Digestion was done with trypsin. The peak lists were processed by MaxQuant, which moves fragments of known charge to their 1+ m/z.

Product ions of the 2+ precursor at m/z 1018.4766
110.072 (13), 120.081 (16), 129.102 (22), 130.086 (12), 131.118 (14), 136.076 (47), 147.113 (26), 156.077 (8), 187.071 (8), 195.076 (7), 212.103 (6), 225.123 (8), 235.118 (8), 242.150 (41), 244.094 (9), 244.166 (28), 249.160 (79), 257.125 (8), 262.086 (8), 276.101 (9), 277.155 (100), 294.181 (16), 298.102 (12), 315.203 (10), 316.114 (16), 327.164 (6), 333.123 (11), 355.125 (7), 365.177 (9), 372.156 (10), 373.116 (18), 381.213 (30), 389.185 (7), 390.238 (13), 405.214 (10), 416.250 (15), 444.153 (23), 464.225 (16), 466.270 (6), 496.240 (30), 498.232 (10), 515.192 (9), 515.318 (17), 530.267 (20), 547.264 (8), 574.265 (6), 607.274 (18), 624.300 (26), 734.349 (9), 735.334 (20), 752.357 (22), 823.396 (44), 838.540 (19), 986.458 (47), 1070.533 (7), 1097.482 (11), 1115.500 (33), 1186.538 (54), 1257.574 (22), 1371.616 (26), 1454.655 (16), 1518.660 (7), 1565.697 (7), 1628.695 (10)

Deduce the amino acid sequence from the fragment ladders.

Precursor m/z 1018.4766 at 2+ works out to 2034.939 Da neutral mass.

Stepping through the y ions from the C-terminus, beginning from water plus a proton (19.018):
y1 147.113: +128.095 = K
y2 294.181: +147.068 = F
y3 381.213: +87.032 = S
y4 496.240: +115.027 = D
y5 624.300: +128.060 = Q
y6 752.357: +128.057 = Q
y7 823.396: +71.039 = A
y8 986.458: +163.062 = Y
y9 1115.500: +129.042 = E
y10 1186.538: +71.038 = A
y11 1257.574: +71.036 = A
y12 1371.616: +114.042 = N
y13 1518.660: +147.044 = M(+15.99)
Mass difference, last y ion to MH+: 517.29 = a gap, not read here

b series | from N-terminus | start H+ (1.007):
b2 277.155: +276.148 = a gap that fits L/I + Y (order open)
b3 390.238: +113.083 = L/I

The complement of y 1518.660 lies 128.06 from b 390.238: Q

These steps get as far as (276.148 Da)LQM[Oxidation]NAAEYAQQDSFK, leaving the gaps open. L is written for L/I.

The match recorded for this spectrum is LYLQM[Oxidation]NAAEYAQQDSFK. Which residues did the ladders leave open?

Gap 276.148 -> LY (276.147)
Total: 2034.936 Da calculated, 2034.939 Da from the precursor.

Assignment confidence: confident
Explained peaks: 277.155 (b2), 249.160 (a2), 1186.538 (y10), 986.458 (y8), 136.076 (imm Y), 823.396 (y7), 242.150 (int(LQ)), 1115.500 (y9), 496.240 (y4), 381.213 (y3), 624.300 (y5), 1371.616 (y12), 147.113 (y1), 1257.574 (y11), 129.102 (y1-H2O), 752.357 (y6), 735.334 (y6-NH3), 607.274 (y5-NH3), 1454.655 (y13-CH4SO), 294.181 (y2), 120.081 (imm F), 390.238 (b3), 130.086 (y1-NH3), 1097.482 (y9-H2O), 333.123 (int(M[Oxidation]NA)), 405.214 (int(YLQ)), 1628.695 (y14-H2O), 734.349 (y6-H2O), 276.101 (int(QM[Oxidation])), 244.094 (int(QD)), 262.086 (int(M[Oxidation]N)), 257.125 (int(QQ)), 1518.660 (y13), 389.185 (int(LQM[Oxidation]))